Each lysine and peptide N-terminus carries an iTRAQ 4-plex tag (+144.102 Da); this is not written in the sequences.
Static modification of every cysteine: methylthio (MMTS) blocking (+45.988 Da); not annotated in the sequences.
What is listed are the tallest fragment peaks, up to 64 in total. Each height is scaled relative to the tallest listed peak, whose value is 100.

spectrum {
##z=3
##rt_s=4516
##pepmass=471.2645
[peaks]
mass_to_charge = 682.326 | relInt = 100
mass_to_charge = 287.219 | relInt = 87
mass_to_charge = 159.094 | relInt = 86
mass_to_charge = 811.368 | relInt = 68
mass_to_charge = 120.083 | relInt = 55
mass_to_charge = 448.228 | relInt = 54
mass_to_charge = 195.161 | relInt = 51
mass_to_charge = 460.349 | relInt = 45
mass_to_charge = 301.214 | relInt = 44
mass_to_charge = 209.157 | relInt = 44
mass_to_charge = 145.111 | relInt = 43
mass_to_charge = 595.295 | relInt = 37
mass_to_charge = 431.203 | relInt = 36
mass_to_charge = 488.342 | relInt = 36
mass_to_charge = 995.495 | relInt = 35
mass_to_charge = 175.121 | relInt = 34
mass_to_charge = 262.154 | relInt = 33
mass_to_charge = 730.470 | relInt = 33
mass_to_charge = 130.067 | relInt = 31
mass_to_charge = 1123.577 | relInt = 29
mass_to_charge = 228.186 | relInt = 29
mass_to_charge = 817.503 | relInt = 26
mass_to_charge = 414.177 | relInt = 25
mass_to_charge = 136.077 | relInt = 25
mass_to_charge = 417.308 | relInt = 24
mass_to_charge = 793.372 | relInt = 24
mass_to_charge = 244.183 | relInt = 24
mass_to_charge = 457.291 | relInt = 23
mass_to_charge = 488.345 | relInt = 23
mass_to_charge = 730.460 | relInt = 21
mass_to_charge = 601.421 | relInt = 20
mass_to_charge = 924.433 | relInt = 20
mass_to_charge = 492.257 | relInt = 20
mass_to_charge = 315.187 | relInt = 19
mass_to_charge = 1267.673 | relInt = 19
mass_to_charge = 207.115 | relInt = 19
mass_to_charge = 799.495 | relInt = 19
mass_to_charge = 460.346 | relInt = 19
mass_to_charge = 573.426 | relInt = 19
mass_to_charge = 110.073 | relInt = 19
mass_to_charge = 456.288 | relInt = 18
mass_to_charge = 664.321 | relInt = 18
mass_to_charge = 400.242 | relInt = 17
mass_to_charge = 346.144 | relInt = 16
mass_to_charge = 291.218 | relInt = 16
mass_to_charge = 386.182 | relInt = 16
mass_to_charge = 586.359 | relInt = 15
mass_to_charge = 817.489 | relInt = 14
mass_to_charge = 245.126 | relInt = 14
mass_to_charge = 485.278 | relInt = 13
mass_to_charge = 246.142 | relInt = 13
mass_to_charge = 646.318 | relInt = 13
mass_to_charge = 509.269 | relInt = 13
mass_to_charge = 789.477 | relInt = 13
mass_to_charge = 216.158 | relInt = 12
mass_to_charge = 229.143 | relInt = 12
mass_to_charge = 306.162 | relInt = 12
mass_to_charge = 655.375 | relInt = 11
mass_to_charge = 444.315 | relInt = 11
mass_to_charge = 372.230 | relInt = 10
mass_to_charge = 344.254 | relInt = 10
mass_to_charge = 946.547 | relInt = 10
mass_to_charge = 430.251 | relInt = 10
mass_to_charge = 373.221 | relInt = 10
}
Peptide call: KALESFWSR
P(correct): 0.99
Competing matches: -
Modified residues: only the fixed ones
Formula: C60[13C]6H102N16[15N]2O16
Calculated monoisotopic mass: 1410.7863 Da
Error: -10.4 ppm
Matched intensity: 53%
Protein: 5-methyltetrahydropteroyltriglutamate--homocysteine methyltransferase (metE, B5ELU7)
Position in protein: 20-28
Species: Acidithiobacillus ferrooxidans
Fragment matches:
  120.083 immonium F
  159.094 immonium W
  175.121 y1+
  209.157 b1++
  245.126 y2-NH3+
  262.154 y2+
  301.214 b3++
  400.242 b5-H2O++
  417.308 b1+
  431.203 y3-NH3+
  448.228 y3+
  460.349 a2+
  488.345 b2+
  573.426 a3+
  595.295 y4+
  601.421 b3+
  664.321 y5-H2O+
  682.326 y5+
  730.470 b4+
  793.372 y6-H2O+
  799.495 b5-H2O+
  811.368 y6+
  817.503 b5+
  946.547 b6-H2O+
  995.495 y8+

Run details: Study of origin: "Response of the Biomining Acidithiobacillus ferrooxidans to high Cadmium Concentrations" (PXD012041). Taxon: Acidithiobacillus ferrooxidans ATCC 53993. Sample details: strain: ATCC 53993; material: cells; itraq mix: control (114), adapted to 100 mM CdSO4 (115), 60 min shock in 75 mM CdSO4 (116). Enzyme: trypsin. These spectra were measured on TripleTOF 5600.